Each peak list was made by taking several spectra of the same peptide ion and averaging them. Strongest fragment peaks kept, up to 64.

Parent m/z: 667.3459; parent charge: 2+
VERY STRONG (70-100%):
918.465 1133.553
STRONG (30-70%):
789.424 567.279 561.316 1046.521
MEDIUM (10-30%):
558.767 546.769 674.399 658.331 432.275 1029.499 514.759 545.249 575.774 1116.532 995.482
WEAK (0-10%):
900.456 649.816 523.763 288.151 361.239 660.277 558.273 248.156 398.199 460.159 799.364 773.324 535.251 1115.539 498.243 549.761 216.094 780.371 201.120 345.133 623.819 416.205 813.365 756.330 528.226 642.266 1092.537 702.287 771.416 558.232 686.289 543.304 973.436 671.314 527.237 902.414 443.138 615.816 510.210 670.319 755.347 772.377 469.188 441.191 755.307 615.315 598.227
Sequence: SLSQEDIEALTK 99%
Modifications: none
Molecular formula: C56H96N14O23
Share of listed intensity explained: 79%
Cleavages seen: 10 of 11
Residues whose order the peaks leave open: T11-K12
Assigned peaks:
248.156: y(2)
361.239: y(3)
432.275: y(4)
561.316: y(5)
674.399: y(6)
789.424: y(7)
918.465: y(8)
1046.521: y(9)
523.763: y(9)++
1133.553: y(10)
567.279: y(10)++
623.819: y(11)++
201.120: b(2)
288.151: b(3)
416.205: b(4)
545.249: b(5)
660.277: b(6)
973.436: b(9)
543.304: y(5)-H2O
771.416: y(7)-H2O
900.456: y(8)-H2O
1029.499: y(9)-NH3
514.759: y(9)-H2O++
1115.539: y(10)-H2O
1116.532: y(10)-NH3
558.273: y(10)-H2O++
558.767: y(10)-NH3++
398.199: b(4)-H2O
527.237: b(5)-H2O
528.226: b(5)-NH3
642.266: b(6)-H2O
755.347: b(7)-H2O
756.330: b(7)-NH3
658.331: prec-H2O++
216.094: internal-SQ
345.133: internal-SQE
460.159: internal-SQED

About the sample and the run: The sample material stems from Zea mays. Note that fragmentation was by CID.